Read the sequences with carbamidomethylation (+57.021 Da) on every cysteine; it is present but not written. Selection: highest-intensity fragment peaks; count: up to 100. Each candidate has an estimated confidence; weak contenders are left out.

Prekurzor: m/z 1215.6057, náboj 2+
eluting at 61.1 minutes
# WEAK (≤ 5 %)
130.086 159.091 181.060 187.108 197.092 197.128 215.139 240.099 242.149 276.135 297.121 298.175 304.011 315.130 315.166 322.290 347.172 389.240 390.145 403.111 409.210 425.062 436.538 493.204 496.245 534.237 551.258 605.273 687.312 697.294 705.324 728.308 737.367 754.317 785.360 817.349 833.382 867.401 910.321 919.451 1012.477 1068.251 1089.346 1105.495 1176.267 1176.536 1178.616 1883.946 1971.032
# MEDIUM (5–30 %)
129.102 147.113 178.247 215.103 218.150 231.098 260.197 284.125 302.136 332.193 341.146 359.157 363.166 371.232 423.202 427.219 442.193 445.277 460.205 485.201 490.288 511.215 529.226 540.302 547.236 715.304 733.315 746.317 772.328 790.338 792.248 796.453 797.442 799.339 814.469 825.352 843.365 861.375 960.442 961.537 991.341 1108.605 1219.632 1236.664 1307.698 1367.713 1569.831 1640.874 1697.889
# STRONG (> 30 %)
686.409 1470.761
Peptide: [Delta:H(2)C(2)]-TSSGTSWGAVYAQFFQPVTEIK
Chance of being right: 85%
Residues whose order the peaks leave open: T1-S2, P17-V18
Fragment matches: 147.113 (y1), 260.197 (y2), 389.240 (y3), 490.288 (y4), 686.409 (y6), 814.469 (y7), 961.537 (y8), 1108.605 (y9), 1236.664 (y10), 1307.698 (y11), 1470.761 (y12), 1569.831 (y13), 1640.874 (y14), 1697.889 (y15), 215.103 (b2), 302.136 (b3), 359.157 (b4), 460.205 (b5), 547.236 (b6), 733.315 (b7), 790.338 (b8), 861.375 (b9), 960.442 (b10), 129.102 (y1-H2O), 130.086 (y1-NH3), 371.232 (y3-H2O), 796.453 (y7-H2O), 797.442 (y7-NH3), 1219.632 (y10-NH3), 197.092 (b2-H2O), 284.125 (b3-H2O), 341.146 (b4-H2O), 442.193 (b5-H2O), 529.226 (b6-H2O), 715.304 (b7-H2O), 772.328 (b8-H2O), 843.365 (b9-H2O), 1105.495 (b11-H2O), 1176.536 (b12-H2O), 187.108 (a2), 705.324 (a7), 833.382 (a9), 197.128 (int PV), 231.098 (int TE), 276.135 (int QF), 298.175 (int PVT), 347.172 (int AQF), 363.166 (int YAQ), 423.202 (int QFF), 427.219 (int PVTE), 540.302 (int PVTEI), 551.258 (int QFFQ), 159.091 (imm(W))

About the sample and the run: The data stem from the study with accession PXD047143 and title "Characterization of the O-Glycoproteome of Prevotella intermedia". Origin (species): Prevotella intermedia ATCC 25611 = DSM 20706. Sample details: strain: ATCC 25611. Peptides were generated by digestion with trypsin. These spectra were measured on Orbitrap Fusion Lumos.